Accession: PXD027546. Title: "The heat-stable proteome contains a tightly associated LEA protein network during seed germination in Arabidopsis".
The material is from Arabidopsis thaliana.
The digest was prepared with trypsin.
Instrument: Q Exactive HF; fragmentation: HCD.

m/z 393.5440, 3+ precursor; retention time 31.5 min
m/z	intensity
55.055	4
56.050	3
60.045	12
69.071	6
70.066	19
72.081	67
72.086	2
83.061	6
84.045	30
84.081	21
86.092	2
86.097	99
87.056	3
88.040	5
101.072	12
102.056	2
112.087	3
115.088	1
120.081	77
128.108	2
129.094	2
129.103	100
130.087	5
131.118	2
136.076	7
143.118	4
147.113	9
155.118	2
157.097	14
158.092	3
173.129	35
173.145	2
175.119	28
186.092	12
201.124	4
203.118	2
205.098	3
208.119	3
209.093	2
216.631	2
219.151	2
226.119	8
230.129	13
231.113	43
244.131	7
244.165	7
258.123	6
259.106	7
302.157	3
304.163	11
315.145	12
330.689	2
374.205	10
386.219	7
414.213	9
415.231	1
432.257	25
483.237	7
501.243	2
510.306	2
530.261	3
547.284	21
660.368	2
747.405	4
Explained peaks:
ion	m/z
internal-GV-CO	129.103
L/I immonium	86.097
F immonium	120.081
V immonium	72.081
internal-SI-CO	173.129
E-H2O immonium	84.045
y1+	175.119
y3+	432.257
y4+	547.284
K-NH3 immonium	84.081
internal-GV	157.097
b3-H2O+	315.145
S immonium	60.045
a1+	101.072
y2+	304.163
y6++	374.205
b4-H2O+	414.213
b2-NH3+	259.106
internal-DK	244.131
b2-H2O+	258.123
D immonium	88.040
internal-SI	201.124
y6+	747.405
y3-NH3++	208.119
R-NH3 immonium	112.087
internal-FG	205.098
y4-NH3+	530.261
y1-NH3+	158.092
y5+	660.368
b5-H2O+	501.243
E immonium	102.056
y5++	330.689
y3++	216.631
y3-NH3+	415.231
Candidates: {"QFGVSIDKER": 0.99}
Formula: C51H83N15O17
Calculated monoisotopic mass: 1177.6091 Da
Bond coverage: 6 of 9
Taxon: Arabidopsis thaliana
Measured neutral mass: 1177.610 Da
Stretches of unproven order: Q1-V4